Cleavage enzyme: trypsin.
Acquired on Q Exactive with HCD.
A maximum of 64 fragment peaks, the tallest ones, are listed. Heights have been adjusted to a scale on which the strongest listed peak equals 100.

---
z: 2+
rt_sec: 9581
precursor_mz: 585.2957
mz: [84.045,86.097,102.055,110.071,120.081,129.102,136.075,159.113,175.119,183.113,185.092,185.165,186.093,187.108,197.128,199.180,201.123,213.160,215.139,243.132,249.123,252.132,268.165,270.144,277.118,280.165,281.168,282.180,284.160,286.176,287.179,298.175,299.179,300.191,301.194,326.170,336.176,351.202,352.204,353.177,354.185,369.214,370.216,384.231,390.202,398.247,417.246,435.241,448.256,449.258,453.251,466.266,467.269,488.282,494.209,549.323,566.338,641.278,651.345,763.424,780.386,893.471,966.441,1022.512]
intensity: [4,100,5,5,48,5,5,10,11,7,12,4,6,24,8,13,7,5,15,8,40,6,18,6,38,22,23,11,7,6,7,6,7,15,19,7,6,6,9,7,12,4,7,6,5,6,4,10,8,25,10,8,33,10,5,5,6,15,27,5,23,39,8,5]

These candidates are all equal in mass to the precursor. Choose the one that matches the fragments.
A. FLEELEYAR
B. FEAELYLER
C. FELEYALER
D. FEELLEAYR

FELEYALER, choice C. Matched b and y ions: 5 for A, 5 for B, 9 for C and 5 for D.

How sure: 0.99
Interpreted peaks: 84.045 = immonium E-H2O; 86.097 = immonium L/I; 102.055 = immonium E; 120.081 = immonium F; 136.075 = immonium Y; 175.119 = y1; 215.139 = int. EL-CO; 243.132 = int. EL; 249.123 = a2; 277.118 = b2; 390.202 = b3; 417.246 = y3; 488.282 = y4; 651.345 = y5; 780.386 = y6; 893.471 = y7; 1022.512 = y8